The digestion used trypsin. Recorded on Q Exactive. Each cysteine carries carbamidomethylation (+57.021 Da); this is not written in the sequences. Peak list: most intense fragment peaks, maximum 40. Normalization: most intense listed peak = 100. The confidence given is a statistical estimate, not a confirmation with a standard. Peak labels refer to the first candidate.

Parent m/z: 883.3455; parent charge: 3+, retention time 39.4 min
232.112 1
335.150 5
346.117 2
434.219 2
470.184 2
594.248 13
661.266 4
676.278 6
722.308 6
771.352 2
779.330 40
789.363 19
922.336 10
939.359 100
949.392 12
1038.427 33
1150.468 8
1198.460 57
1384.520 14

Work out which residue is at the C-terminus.
R, arginine.

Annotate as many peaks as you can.
335.15: y(2); 434.22: y(3); 594.25: y(4); 722.31: y(5); 779.33: y(6); 939.36: y(7); 470.18: y(7)++; 1038.43: y(8); 1198.46: y(9); 1384.52: y(11); 676.28: b(6); 789.36: b(7); 949.39: b(8); 1150.47: b(10); 661.27: b(12)++; 922.34: y(7)-NH3; 771.35: b(7)-H2O; 346.12: internal CGQ

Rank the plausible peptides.
KEN[Deamidated]SSEICSNNGECVCGQCVCR (90%)